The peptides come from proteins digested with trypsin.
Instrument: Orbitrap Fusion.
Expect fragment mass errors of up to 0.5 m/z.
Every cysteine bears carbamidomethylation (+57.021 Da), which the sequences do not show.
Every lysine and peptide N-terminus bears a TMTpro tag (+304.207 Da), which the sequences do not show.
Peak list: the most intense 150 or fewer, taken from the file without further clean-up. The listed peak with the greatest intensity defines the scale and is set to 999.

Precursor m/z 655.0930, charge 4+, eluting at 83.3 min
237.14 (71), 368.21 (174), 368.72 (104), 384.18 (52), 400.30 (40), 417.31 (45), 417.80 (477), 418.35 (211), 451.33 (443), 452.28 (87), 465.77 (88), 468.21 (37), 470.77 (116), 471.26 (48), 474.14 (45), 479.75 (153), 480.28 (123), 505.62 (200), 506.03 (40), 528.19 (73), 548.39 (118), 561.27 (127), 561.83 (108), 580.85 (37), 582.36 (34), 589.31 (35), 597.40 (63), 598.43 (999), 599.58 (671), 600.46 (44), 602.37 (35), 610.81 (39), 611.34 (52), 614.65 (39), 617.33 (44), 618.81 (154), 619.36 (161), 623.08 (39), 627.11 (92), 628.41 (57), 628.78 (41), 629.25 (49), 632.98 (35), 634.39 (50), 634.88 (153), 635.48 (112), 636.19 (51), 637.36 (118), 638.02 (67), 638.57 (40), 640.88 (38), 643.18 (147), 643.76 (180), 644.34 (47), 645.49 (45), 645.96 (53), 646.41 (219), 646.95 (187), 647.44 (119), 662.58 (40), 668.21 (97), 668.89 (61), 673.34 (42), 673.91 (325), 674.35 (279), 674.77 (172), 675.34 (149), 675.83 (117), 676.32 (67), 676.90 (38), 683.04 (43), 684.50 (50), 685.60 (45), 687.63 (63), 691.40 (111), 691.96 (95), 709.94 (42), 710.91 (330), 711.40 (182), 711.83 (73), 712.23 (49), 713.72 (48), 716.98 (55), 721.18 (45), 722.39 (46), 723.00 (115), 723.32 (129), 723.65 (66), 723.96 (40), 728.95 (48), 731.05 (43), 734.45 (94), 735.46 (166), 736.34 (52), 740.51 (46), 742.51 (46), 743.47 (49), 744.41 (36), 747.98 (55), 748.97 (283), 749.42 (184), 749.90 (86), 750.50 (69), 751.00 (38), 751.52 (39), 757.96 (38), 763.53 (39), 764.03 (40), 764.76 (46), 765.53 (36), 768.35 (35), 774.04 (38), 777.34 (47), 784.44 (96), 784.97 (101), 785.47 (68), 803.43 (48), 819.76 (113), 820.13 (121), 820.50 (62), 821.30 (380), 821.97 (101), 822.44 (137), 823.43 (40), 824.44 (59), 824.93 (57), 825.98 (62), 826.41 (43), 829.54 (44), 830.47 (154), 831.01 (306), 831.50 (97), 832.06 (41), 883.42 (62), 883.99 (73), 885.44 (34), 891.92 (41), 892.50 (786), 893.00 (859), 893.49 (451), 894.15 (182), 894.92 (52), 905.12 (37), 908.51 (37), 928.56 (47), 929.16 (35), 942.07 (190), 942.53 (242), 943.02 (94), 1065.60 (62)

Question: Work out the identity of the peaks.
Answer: {"451.33": "y1", "598.43": "y2", "735.46": "y3", "634.88": "y8 2+", "691.40": "y9 2+", "748.97": "y10 2+", "830.47": "y11 2+", "734.45": "b4", "821.30": "b5", "479.75": "b6 2+", "561.27": "b7 2+", "618.81": "b8 2+", "710.91": "b10 2+", "784.44": "b11 2+", "892.50": "b13 2+", "942.07": "b14 2+", "673.91": "b15 3+", "417.80": "y4 2+ or y8-H2O 3+", "452.28": "y1 iso1", "736.34": "y3 iso1"}

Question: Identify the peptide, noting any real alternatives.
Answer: VNESSHYDLAFTDVHFK, 99%

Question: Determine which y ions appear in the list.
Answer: y1, y2, y3, y8, y9, y10 and y11.

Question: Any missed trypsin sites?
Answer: No.

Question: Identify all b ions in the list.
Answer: b4, b5, b6, b7, b8, b10, b11, b13, b14 and b15.